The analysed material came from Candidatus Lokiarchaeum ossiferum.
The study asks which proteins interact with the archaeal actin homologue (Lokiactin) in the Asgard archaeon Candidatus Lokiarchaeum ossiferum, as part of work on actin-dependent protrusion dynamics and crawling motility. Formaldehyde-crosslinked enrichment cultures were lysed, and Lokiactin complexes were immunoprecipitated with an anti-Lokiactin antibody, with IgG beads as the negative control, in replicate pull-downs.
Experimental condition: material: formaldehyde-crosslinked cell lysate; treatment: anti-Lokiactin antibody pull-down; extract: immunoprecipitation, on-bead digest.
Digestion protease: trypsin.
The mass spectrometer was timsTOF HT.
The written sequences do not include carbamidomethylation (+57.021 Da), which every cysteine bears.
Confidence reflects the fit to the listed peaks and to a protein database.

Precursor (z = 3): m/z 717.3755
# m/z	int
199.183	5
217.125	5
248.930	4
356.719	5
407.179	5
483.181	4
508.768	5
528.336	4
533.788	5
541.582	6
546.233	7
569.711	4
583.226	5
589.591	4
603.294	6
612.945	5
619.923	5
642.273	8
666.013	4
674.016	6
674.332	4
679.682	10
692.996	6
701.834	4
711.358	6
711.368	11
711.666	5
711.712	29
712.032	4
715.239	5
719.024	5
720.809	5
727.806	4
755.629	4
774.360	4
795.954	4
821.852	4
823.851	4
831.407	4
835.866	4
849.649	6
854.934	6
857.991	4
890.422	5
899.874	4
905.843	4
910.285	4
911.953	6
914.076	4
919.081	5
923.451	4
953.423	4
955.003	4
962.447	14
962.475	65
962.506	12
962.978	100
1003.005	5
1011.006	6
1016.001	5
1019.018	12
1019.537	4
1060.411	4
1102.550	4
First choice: ILTDIRPLFQDNFDESVK (90%)
Modifications: none
Taxon: Candidatus Lokiarchaeum
Neutral mass: 2149.105 Da
Peaks accounted for:
199.18 a2
356.72 b6++
679.68 y17+++
711.37 precursor-H2O+++
911.95 y15++
953.42 y8
962.48 y16++
962.98 y16++ isotope
1019.02 y17++